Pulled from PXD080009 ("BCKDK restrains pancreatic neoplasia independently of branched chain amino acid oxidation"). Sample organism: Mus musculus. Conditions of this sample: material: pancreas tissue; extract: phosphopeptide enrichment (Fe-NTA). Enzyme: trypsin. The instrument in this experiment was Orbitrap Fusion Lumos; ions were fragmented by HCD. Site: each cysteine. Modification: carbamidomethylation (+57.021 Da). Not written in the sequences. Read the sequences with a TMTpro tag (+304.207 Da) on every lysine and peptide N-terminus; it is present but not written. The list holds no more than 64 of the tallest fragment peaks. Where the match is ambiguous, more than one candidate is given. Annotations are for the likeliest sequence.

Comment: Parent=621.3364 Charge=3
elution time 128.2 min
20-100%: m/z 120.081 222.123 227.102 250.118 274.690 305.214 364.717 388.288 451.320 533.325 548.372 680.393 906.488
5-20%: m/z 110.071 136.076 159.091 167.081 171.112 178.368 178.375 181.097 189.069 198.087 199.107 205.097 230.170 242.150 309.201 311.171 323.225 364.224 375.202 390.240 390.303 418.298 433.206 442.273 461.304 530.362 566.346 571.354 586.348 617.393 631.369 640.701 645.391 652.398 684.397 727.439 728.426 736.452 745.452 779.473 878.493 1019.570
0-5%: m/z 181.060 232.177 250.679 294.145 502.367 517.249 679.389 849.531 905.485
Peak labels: y1 +K = 451.320, y2 +P = 548.372, y2²⁺ = 274.690, b1 +L = 418.298, b2 +D = 533.325, b3 +F = 680.393, b5 +PE = 906.488, b6 +L = 1019.570, y2-H2O = 530.362, y3-H3PO4 = 617.393, y3-H3PO4²⁺ = 309.201, y4-H3PO4 = 745.452, a1 = 390.303, a3 = 652.398, a5 = 878.493, int PE-CO = 199.107, int PE = 227.102, int LQ = 242.150, Imm-F = 120.081, intact tag = 305.214
ID: LDFPELQS(+79.97)PK
Confidence: secure
Precursor error: -0.5 ppm
Explained intensity: 56%
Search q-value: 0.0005
Organism: Mus musculus
Precursor neutral mass: 1860.987 Da
Order not shown by the fragments: P4-E5, Q7-S8